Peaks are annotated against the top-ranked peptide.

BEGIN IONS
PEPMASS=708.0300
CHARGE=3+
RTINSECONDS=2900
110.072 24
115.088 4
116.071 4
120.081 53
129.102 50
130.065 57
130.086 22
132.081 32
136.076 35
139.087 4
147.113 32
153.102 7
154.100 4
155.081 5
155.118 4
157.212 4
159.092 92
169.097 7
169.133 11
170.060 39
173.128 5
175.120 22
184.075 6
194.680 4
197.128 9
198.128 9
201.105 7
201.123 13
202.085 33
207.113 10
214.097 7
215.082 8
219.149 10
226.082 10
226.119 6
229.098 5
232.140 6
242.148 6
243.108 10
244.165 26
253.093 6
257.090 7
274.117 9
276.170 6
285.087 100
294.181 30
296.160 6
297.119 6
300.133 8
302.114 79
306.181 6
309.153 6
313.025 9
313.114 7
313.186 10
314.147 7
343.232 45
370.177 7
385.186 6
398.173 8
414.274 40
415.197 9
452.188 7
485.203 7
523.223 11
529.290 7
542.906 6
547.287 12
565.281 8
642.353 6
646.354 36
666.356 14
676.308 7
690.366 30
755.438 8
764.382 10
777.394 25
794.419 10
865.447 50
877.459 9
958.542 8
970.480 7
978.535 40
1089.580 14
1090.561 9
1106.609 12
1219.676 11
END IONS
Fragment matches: immonium H (110.072) | y1-H2O (129.102) | y1-NH3 (130.086) | y1 (147.113) | immonium W (159.092) | a2 (274.117) | b2 (302.114) | internal QAI (313.186) | internal NQA (314.147) | y3 (343.232) | y4 (414.274) | b3 (415.197) | internal AQHD (452.188) | y5 (529.290) | y6 (666.356) | y7-NH3 (777.394) | y7 (794.419) | y8 (865.447) | y9 (978.535) | y10-NH3 (1089.580) | y10 (1106.609) | y11 (1219.676)
Candidates:
  WDLSSNQAIQIAQHDAPVK via the M+1 peak - 90%
Modifications: none
Formula: C93H145N27O30
Calculated mass: 2120.0651 Da
Matched intensity: 41%
Bond coverage: 12 of 18
Species: Homo sapiens
Order not shown by the fragments: W1-D2, S4-A8, P17-V18

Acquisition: This one is from Homo sapiens. For these spectra the fragmentation method was HCD.